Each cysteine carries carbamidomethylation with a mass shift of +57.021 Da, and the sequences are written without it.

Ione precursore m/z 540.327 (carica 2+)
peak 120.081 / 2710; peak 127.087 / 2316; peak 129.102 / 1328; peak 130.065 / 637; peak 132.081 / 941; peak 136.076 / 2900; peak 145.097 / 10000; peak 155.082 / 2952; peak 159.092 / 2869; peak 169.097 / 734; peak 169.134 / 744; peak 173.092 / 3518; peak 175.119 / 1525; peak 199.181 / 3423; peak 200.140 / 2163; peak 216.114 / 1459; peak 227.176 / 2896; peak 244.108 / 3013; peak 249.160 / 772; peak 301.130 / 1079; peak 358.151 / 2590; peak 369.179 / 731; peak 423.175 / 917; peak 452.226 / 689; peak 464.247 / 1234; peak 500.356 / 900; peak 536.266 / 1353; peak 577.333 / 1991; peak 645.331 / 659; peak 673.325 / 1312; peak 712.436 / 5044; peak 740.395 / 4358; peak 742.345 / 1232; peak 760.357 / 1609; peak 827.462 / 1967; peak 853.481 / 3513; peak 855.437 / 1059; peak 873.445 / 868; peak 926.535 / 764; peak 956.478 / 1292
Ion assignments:
175.119  y1 +R
464.247  y4 +TST
577.333  y5 +I
740.395  y6 +Y
853.481  y7 +I
227.176  b2 +LL
199.181  a2
136.076  Y immonium
Peptide: LLIYITSTR [50%] or LLIYLTSTR [50%]
These differ only by I and L, which have the same mass.
Measured neutral mass: 1078.639 Da
Probably co-isolated: GPVDPDVLLR [z=2] - b2 155.082, b4 369.179, y4 500.356, y6 712.436, y7 827.462, y8 926.535

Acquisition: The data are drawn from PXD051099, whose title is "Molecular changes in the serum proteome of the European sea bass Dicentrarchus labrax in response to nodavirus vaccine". Origin (species): Dicentrarchus labrax. Sample conditions: material: blood serum. Proteolysis: trypsin. The experiment used Orbitrap Exploris 480 as its mass spectrometer.